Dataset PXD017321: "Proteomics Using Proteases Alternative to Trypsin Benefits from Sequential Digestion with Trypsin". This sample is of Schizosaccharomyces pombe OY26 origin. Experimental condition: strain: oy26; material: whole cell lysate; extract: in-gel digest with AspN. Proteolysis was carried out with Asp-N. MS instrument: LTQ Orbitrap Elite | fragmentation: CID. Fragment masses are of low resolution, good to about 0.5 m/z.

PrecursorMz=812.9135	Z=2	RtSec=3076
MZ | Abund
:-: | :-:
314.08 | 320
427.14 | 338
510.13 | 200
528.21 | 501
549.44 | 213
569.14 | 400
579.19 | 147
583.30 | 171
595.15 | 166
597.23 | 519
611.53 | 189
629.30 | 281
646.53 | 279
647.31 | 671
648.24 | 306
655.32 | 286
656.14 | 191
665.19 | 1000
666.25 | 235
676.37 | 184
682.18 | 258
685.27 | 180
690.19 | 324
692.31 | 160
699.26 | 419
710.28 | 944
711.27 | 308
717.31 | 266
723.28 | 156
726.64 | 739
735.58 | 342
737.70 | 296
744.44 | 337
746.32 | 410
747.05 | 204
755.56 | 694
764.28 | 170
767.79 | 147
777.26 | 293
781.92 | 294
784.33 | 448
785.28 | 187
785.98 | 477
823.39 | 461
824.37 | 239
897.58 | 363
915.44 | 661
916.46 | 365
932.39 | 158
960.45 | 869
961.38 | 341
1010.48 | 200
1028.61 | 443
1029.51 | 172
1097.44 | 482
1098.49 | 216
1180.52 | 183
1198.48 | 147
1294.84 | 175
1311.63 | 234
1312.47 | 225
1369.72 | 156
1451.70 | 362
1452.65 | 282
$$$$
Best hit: DLSSGHLLHHTLGTH (prob. 0.99)
Formula: C70H109N23O22 | Monoisotopic mass: 1623.8118 Da | Mass error: +0.4 ppm | Share of listed intensity explained: 56% | Protein: Probable pyruvate decarboxylase Pdc101 (pdc101, Q92345) | Residues: 111-125 | Protein's organism: Schizosaccharomyces pombe | Precursor neutral mass: 1623.812 Da
Peaks accounted for:
mz,ion
314.08,y3
427.14,y4
528.21,y5
665.19,y6
915.44,y8
1028.61,y9
583.30,y10²⁺
655.32,y12²⁺
755.56,y14²⁺
597.23,b6
710.28,b7
823.39,b8
960.45,b9
1097.44,b10
549.44,b10²⁺
1198.48,b11
1311.63,b12
510.13,y5-H2O
1010.48,y9-H2O
579.19,b6-H2O
692.31,b7-H2O
1180.52,b11-H2O
1451.70,b14-H2O
666.25,y6+i
711.27,b7+i
824.37,b8+i
916.46,y8+i
961.38,b9+i
1029.51,y9+i
1098.49,b10+i
1312.47,b12+i
1452.65,b14-H2O+i